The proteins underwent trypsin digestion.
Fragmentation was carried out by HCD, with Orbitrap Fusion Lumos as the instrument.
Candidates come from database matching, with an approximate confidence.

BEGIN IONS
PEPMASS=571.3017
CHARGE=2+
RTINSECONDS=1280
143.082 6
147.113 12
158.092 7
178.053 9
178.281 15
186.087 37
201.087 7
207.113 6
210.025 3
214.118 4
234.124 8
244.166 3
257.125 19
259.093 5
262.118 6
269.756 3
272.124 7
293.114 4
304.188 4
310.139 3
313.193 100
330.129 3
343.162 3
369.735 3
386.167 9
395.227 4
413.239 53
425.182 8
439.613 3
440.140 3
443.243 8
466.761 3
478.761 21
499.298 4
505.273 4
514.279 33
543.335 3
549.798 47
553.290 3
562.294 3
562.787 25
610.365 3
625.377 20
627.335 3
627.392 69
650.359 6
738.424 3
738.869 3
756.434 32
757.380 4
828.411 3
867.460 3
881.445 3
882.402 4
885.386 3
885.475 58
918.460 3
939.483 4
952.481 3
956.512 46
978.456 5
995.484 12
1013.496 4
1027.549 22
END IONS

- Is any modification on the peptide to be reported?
  Yes. Mods: carbamylation on the N-terminus.

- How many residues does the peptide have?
  Peptide length = 11 residues.

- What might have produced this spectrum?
  #1 [Carbamyl]-AAAEEPRGGLK	0.85

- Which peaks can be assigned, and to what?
  y1 147.113
y6 627.392
y7 756.434
y8 885.475
y8++ 443.243
y9 956.512
y9++ 478.761
y10 1027.549
y10++ 514.279
b2 186.087
b3 257.125
b4 386.167
b9 882.402
b10 995.484
y6-NH3 610.365
y7-H2O 738.424
y8-H2O 867.460
y9-NH3 939.483
y10-H2O++ 505.273
b10-NH3 978.456
a2 158.092
prec-H2O++ 562.294
prec-NH3++ 562.787
int(AA) 143.082
int(AE) 201.087
int(EE) 259.093
int(AAE) 272.124
int(AEE) 330.129

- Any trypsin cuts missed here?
  1 (after R7).